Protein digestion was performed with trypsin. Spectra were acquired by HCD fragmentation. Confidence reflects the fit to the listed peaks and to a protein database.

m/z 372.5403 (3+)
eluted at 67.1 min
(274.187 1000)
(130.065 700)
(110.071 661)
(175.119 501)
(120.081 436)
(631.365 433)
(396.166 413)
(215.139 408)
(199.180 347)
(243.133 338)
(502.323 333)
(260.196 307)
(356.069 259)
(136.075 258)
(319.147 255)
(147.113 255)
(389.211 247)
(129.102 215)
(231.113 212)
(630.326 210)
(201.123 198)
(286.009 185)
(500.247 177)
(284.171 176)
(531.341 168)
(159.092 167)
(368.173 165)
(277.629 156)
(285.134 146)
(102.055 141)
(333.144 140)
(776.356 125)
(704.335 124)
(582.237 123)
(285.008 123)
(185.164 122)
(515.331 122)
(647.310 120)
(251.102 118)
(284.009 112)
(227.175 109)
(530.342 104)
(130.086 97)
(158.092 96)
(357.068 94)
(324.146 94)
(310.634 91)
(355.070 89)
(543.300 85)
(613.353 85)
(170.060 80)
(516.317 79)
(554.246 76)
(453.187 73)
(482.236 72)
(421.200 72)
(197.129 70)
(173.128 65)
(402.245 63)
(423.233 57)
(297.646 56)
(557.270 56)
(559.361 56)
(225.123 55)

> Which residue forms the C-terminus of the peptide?
Lysine (K)

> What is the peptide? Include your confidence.
ILLETDFHK - strong

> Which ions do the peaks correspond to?
immonium E 102.055 | immonium H 110.071 | immonium F 120.081 | y1-18 129.102 | y1-17 130.086 | y1 147.113 | a2 199.180 | b2 227.175 | y2 284.171 | y5 647.310 | y6 776.356

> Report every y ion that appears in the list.
y1, y2, y5 and y6.